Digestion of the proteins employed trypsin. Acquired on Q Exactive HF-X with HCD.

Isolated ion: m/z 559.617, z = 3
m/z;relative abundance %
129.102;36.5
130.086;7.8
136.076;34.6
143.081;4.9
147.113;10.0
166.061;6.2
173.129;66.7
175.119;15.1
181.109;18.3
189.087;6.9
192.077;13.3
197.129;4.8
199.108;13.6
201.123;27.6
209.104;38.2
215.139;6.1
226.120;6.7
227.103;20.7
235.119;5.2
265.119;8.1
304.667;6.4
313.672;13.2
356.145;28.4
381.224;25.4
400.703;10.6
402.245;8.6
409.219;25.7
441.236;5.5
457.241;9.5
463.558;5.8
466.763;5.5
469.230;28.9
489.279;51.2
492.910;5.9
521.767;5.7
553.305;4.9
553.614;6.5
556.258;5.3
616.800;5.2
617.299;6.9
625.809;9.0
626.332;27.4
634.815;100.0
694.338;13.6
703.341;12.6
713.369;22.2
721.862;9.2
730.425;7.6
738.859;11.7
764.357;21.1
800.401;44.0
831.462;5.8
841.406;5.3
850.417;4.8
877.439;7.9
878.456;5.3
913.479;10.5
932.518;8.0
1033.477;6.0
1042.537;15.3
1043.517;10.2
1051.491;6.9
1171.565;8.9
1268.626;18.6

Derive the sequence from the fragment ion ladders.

For precursor m/z 559.617 and charge 3+: neutral mass 1675.829 Da.

From a start of water plus a proton (19.018), the y ions read from the C-terminal end:
y1 175.119: +156.101 = R
y3 402.245: +227.126 = possibly A + R, or L/I + N, or Q + V (order not shown)
y4 489.279: +87.034 = S
y5 626.332: +137.053 = H
y6 713.369: +87.037 = S
y7 800.401: +87.032 = S
y8 913.479: +113.078 = L/I
y9 1042.537: +129.058 = E
y10 1171.565: +129.028 = E
y11 1268.626: +97.061 = P
From the last y ion to the intact peptide (MH+): 408.21 = an unassigned stretch

From a start of one proton (1.007), the b ions read from the N-terminal end:
b2 201.123: +200.116 = possibly L/I + S, or T + V (order not shown)
b4 409.219: +208.096 = possibly A + H (order not shown)
b? 764.357: +355.138 = an unassigned stretch
b? 877.439: +113.082 = L/I
b? 1051.491: +174.052 = possibly A + C, or S + S (order not shown)

Sequence with mass gaps: {200.116}{208.096}PEELSSHS{227.126}R. I and L are not distinguished.

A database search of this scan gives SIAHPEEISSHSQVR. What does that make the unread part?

The gap of 200.116 is SI, calculated 200.116.
The gap of 208.096 is AH, calculated 208.096.
The gap of 227.126 is QV, calculated 227.127.
The whole peptide comes to 1675.828 Da, against 1675.829 measured.

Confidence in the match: high, 99%
Explained peaks:
- a2, 173.13
- y1, 175.12
- internal AH-CO, 181.11
- internal PE-CO, 199.11
- b2, 201.12
- internal AH, 209.10
- internal PE, 227.10
- internal HP, 235.12
- y5-H2O^2, 304.67
- y5^2, 313.67
- internal PEE, 356.15
- a4, 381.22
- y7^2, 400.70
- y3, 402.25
- b4, 409.22
- y8^2, 457.24
- y12^3, 469.23
- y4, 489.28
- y13^3, 492.91
- y9^2, 521.77
- p-H2O^3, 553.61
- internal PEEIS, 556.26
- b6-H2O, 617.30
- y11-H2O^2, 625.81
- y5, 626.33
- y11^2, 634.82
- y12-H2O^2, 694.34
- y12^2, 703.34
- y6, 713.37
- y13^2, 738.86
- b7, 764.36
- y7, 800.40
- b8, 877.44
- y8, 913.48
- y9, 1042.54
- b10, 1051.49
- y10, 1171.57
- y11, 1268.63